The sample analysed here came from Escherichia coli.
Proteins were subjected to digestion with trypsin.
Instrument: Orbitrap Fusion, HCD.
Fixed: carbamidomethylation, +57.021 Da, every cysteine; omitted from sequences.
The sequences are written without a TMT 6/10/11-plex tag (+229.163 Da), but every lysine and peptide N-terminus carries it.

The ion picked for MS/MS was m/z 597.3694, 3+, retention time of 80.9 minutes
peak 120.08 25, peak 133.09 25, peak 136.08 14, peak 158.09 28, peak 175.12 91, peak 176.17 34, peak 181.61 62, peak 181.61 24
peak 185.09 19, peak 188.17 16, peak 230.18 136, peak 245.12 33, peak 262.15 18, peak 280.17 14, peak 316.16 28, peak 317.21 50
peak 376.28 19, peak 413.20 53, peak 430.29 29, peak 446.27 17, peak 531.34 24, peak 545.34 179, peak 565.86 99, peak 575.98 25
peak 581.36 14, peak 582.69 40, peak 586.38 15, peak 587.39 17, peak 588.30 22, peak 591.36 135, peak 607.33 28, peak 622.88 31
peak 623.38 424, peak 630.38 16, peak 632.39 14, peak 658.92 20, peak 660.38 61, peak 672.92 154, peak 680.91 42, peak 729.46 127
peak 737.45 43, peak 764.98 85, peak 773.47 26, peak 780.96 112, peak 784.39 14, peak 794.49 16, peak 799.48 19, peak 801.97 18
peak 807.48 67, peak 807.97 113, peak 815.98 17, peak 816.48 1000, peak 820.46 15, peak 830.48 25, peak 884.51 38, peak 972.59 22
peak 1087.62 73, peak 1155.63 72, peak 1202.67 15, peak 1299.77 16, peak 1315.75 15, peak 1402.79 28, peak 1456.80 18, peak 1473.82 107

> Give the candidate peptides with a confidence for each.
SLTEIKDVLASR [secure, 99%]

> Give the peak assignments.
b7++ (623.38), y5+ (545.34), b8++ (672.92), p-H2O+++ (591.36), b9++ (729.46), b6++ (565.86), y1+ (175.12), b10++ (764.98), b4+ (660.38), b1+ (317.21), y11++ (737.45), y10++ (680.91), y2-NH3+ (245.12), b2+ (430.29), y3-NH3+ (316.16), y1-NH3+ (158.09), b5+ (773.47), b3+ (531.34), b11-H2O++ (799.48), y2+ (262.15), y4+ (446.27), y9++ (630.38), internal IKD (586.38), a4+ (632.39)